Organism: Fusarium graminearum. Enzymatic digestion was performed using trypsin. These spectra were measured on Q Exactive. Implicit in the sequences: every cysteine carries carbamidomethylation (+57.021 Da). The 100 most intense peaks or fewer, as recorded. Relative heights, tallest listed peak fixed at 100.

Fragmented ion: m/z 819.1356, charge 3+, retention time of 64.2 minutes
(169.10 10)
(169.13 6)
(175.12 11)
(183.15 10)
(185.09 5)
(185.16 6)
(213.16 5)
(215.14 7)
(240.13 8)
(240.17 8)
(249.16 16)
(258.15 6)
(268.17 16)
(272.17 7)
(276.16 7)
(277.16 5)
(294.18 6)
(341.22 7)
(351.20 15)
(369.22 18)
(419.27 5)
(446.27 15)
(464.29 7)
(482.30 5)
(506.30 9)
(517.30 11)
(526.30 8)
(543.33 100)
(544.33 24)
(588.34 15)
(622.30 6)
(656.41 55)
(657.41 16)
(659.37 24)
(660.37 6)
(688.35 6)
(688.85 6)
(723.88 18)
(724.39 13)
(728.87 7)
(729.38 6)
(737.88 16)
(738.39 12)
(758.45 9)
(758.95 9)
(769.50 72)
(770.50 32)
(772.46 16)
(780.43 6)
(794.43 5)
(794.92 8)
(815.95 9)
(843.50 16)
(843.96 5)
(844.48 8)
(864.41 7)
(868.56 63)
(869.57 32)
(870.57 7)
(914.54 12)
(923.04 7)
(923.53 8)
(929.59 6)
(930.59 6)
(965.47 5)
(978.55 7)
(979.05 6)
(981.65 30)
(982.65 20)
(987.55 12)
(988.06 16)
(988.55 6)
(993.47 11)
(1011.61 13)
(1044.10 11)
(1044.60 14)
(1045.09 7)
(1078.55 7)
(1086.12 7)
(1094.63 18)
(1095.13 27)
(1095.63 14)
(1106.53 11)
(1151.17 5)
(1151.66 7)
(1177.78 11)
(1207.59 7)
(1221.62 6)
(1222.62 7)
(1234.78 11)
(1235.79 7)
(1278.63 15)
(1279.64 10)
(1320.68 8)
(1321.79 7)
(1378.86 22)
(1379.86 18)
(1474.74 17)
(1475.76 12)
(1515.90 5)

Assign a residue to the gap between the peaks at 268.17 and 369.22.
The interval measures 101.05 and matches threonine (T), residue mass 101.05.

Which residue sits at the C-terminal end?
R, that is, arginine.

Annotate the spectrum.
- 175.12: y1
- 446.27: y4
- 543.33: y5
- 272.17: y5++
- 656.41: y6
- 769.50: y7
- 868.56: y8
- 981.65: y9
- 1177.78: y11
- 1234.78: y12
- 1378.86: y14
- 1515.90: y15
- 758.45: y15++
- 815.95: y16++
- 923.04: y18++
- 987.55: y19++
- 1044.10: y20++
- 1094.63: y21++
- 1151.17: y22++
- 268.17: b3
- 369.22: b4
- 482.30: b5
- 1221.62: b12
- 1278.63: b13
- 688.35: b14++
- 1474.74: b15
- 737.88: b15++
- 794.43: b16++
- 843.96: b17++
- 526.30: y5-NH3
- 914.54: y18-NH3++
- 978.55: y19-H2O++
- 1086.12: y21-NH3++
- 351.20: b4-H2O
- 464.29: b5-H2O
- 728.87: b15-H2O++
- 240.17: a3
- 341.22: a4
- 185.09: int PS
- 185.16: int VI-CO
- 213.16: int VI
- 215.14: int IT
- 544.33: y5 isotope
- 657.41: y6 isotope
- 688.85: b14++ isotope
- 729.38: b15-H2O++ isotope
- 738.39: b15++ isotope
- 758.95: y15++ isotope
- 770.50: y7 isotope
- 794.92: b16++ isotope
- 869.57: y8 isotope
- 870.57: y8 2nd isotope
- 979.05: y19-H2O++ isotope
- 982.65: y9 isotope
- 988.06: y19++ isotope
- 988.55: y19++ 2nd isotope
- 1044.60: y20++ isotope
- 1095.13: y21++ isotope
- 1095.63: y21++ 2nd isotope
- 1222.62: b12 isotope
- 1235.79: y12 isotope
- 1279.64: b13 isotope
- 1379.86: y14 isotope

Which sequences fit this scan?
GPITIETLDHGSGPVIVILPSLAR
Probability: 99%
Likely interfering peptide: LYENFVEALDAHDNGISVYDPAAIAAAGIEK (4+), giving y2 276.16, b2 277.16, y5 517.30, y6 588.34, y7 659.37, y8 772.46, y9 843.50